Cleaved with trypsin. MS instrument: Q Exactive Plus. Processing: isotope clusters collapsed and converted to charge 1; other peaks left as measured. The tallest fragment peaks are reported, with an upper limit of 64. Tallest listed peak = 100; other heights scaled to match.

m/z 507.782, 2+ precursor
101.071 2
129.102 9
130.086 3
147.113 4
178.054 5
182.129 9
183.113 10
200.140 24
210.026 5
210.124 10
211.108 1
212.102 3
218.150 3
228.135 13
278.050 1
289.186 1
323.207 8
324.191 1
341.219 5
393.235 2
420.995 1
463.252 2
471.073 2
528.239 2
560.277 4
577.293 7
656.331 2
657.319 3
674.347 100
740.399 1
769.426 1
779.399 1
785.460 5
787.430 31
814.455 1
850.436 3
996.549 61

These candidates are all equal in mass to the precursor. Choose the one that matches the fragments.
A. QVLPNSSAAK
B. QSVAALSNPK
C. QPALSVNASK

Best fit: A
The b and y ion matches total 9 for A, 1 for B and 1 for C.

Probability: 0.99
Fragment assignments: 101.071 = a1 | 129.102 = y1-18 | 130.086 = y1-17 | 147.113 = y1 | 200.140 = a2 | 210.124 = b2-18 | 211.108 = b2-17 | 212.102 = internal PN | 218.150 = y2 | 228.135 = b2 | 289.186 = y3 | 323.207 = b3-18 | 324.191 = b3-17 | 341.219 = b3 | 463.252 = y5 | 528.239 = internal PNSSAA | 577.293 = y6 | 656.331 = y7-18 | 657.319 = y7-17 | 674.347 = y7 | 769.426 = y8-18 | 779.399 = b8-18 | 787.430 = y8 | 850.436 = b9-18